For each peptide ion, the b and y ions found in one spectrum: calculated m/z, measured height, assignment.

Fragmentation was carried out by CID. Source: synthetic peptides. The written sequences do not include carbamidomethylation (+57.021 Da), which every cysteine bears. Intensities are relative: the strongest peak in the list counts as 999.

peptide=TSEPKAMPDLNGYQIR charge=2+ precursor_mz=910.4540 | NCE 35
416.262;20 "y3" / 535.763;10 "b10++" / 538.280;20 "y9++" / 543.277;50 "b5" / 579.325;10 "y4"
614.314;120 "b6" / 636.346;190 "y5" / 639.319;10 "y11++" / 702.827;20 "b13++" / 703.366;50 "y12++"
745.355;330 "b7" / 750.389;40 "y6" / 751.893;999 "y13++" / 816.414;70 "y14++" / 823.398;30 "b15++"
842.408;40 "b8" / 859.930;50 "y15++" / 863.473;250 "y7" / 957.435;140 "b9" / 978.500;30 "y8"
1070.519;30 "b10" / 1075.553;699 "y9" / 1184.562;20 "b11" / 1206.594;220 "y10" / 1277.631;220 "y11"
1405.726;30 "y12" / 1502.778;30 "y13" / 1645.789;20 "b15"

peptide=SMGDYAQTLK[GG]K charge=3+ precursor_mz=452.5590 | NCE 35
147.113;10 "y1" / 219.080;180 "b2" / 276.101;10 "b3" / 302.195;30 "y4++" / 366.224;40 "y5++"
389.251;70 "y2" / 391.128;20 "b4" / 401.743;30 "y6++" / 483.274;50 "y7++" / 502.335;80 "y3"
540.788;40 "y8++" / 554.192;40 "b5" / 569.299;999 "y9++" / 603.382;150 "y4" / 605.282;20 "b10++"
625.229;40 "b6" / 634.819;40 "y10++" / 731.441;30 "y5" / 753.287;20 "b7"

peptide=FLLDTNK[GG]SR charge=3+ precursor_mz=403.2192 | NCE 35
175.119;20 "y1" / 252.648;10 "y3++" / 261.160;150 "b2" / 262.151;110 "y2" / 360.193;180 "y5++"
374.244;20 "b3" / 417.707;50 "y6++" / 474.249;999 "y7++" / 489.271;50 "b4" / 504.289;30 "y3"
530.791;100 "y8++" / 618.332;10 "y4" / 719.379;20 "y5"

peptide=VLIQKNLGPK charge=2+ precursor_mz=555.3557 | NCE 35
213.160;210 "b2" / 244.166;100 "y2" / 301.187;240 "y3" / 326.244;60 "b3" / 392.737;50 "y7++"
414.271;180 "y4" / 449.279;999 "y8++" / 454.302;50 "b4" / 482.303;10 "b9++" / 505.821;220 "y9++"
528.314;10 "y5" / 656.409;290 "y6" / 696.440;90 "b6" / 784.468;460 "y7" / 809.524;190 "b7"
866.546;140 "b8" / 897.552;470 "y8" / 963.599;30 "b9" / 1010.636;20 "y9"

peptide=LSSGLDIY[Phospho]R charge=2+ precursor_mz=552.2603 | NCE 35
175.119;20 "y1" / 201.123;140 "b2" / 288.155;20 "b3" / 345.177;70 "b4" / 380.175;50 "y5++"
418.149;340 "y2" / 452.202;779 "y7++" / 458.261;240 "b5" / 495.718;180 "y8++" / 531.233;310 "y3"
573.288;110 "b6" / 646.260;999 "y4" / 686.372;70 "b7" / 759.344;180 "y5" / 816.365;310 "y6"
903.397;639 "y7" / 929.402;30 "b8" / 990.429;140 "y8"